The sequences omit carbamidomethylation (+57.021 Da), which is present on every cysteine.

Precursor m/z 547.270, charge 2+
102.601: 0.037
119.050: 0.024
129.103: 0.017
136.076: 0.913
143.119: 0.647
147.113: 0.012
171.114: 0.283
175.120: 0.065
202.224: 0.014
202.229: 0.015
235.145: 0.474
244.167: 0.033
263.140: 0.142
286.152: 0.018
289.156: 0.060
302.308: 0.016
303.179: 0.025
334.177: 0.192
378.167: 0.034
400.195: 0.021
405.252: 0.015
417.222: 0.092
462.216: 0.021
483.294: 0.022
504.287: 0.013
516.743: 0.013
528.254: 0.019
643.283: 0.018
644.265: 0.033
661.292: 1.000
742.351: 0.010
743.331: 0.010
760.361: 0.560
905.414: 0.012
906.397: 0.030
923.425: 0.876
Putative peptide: AVYVDENQR, probability 99%
Formula: C46H72N14O17 | Theoretical neutral mass: 1092.5200 Da | Share of listed intensity explained: 95% | Protein match: T-cell leukemia/lymphoma protein 1A (TCL1A, E1BB92) | Location: 24-32
Fragment ions:
m/z 661.292: y5
m/z 136.076: imm. Y
m/z 923.425: y7
m/z 143.119: a2
m/z 760.361: y6
m/z 235.145: int. VY-CO
m/z 171.114: b2
m/z 334.177: b3
m/z 263.140: int. VY
m/z 417.222: y3
m/z 175.120: y1
m/z 378.167: int. YVD
m/z 644.265: y5-NH3
m/z 906.397: y7-NH3
m/z 303.179: y2
m/z 462.216: y7^2+
m/z 400.195: y3-NH3
m/z 528.254: y4-H2O
m/z 286.152: y2-NH3
m/z 643.283: y5-H2O
m/z 905.414: y7-H2O
m/z 743.331: y6-NH3
m/z 742.351: y6-H2O

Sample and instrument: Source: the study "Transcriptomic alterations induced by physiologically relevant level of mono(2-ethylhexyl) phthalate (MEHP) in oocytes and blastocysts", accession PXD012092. Source species: Bos taurus. Sample conditions: material: in vitro matured oocytes (pool of 200). The enzyme used for digestion was trypsin. Tandem mass spectra were obtained on Q Exactive.